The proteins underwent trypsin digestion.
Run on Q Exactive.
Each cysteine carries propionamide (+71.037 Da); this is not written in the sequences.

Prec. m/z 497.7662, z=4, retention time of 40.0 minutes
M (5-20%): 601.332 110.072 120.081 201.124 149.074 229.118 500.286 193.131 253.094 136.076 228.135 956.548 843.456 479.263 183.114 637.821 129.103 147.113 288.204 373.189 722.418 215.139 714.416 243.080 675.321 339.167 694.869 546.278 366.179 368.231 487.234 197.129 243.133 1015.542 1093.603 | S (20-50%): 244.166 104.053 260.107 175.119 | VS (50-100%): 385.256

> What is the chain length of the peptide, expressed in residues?
17 residues.

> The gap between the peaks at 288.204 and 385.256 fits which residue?
Here the gap is 97.052, a match for proline (P) with its residue mass of 97.053.

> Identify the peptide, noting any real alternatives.
1. MQLNITGHHIEITDPLR, confident

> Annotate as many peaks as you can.
imm(M) 104.053
imm(H) 110.072
y1 175.119
y3²⁺ 193.131
IT-H2O internal 197.129
IT internal 215.139
LN internal 228.135
b2-NH3 243.080
IE internal 243.133
b2 260.107
y2 288.204
y3-NH3 368.231
b3 373.189
y3 385.256
b4 487.234
y4 500.286
y5 601.332
b11²⁺ 637.821
y12²⁺ 694.869
y6 714.416
y7 843.456
y8 956.548
y9 1093.603

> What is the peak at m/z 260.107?
m/z 260.107 is b2: the first 2 residues (MQ), charge 1+.

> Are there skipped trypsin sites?
Zero.

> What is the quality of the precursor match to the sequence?
A theoretical m/z of 497.7650 puts the error at +2.4 ppm.